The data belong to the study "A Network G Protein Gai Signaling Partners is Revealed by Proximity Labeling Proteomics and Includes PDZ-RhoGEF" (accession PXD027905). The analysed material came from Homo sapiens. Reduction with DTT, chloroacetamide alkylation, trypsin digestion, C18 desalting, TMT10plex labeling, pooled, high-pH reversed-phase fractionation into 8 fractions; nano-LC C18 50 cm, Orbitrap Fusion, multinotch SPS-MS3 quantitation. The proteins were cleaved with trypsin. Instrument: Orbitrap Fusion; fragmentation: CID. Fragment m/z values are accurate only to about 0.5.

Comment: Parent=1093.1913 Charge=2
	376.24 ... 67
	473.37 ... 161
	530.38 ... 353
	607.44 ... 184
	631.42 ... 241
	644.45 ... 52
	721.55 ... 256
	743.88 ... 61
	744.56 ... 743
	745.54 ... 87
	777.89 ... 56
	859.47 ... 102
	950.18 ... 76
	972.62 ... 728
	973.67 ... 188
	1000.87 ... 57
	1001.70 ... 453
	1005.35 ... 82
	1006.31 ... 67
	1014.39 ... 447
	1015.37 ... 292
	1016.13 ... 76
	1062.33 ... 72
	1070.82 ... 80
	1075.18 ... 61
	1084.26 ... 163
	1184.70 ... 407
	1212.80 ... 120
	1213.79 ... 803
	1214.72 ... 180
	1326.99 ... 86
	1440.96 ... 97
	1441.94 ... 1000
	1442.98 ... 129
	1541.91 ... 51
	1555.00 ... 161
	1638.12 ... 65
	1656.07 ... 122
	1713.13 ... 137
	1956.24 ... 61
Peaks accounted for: {"y1": 376.24, "y2": 473.37, "y3": 530.38, "y4": 631.42, "b2": 644.45, "b7 2+": 721.55, "y5": 744.56, "y5 isotope": 745.54, "b8 2+": 777.89, "y6": 859.47, "y11 2+": 950.18, "y7": 972.62, "b3": 1001.70, "a4": 1070.82, "p-H2O 2+": 1084.26, "y9": 1184.70, "b5": 1213.79, "b5 isotope": 1214.72, "b6": 1326.99, "b7": 1441.94, "b7 isotope": 1442.98, "y10": 1541.91, "b8": 1555.00, "b9-H2O": 1638.12, "b9": 1656.07, "b10": 1713.13}
Matches: {"[TMT6plex]-GK[TMT6plex]K[TMT6plex]PDIDITGPK[TMT6plex]": 0.99}
Theoretical neutral mass: 2184.3653 Da
Precursor mass error: +1.2 ppm
Explained intensity: 78%
Backbone bonds with an ion: 10 of 11
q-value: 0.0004
Protein match: Neuroblast differentiation-associated protein AHNAK (AHNAK, Q09666)
Location: 3373-3384
Taxon: Homo sapiens
Observed mass: 2184.368 Da
Stretches of unproven order: P4-D5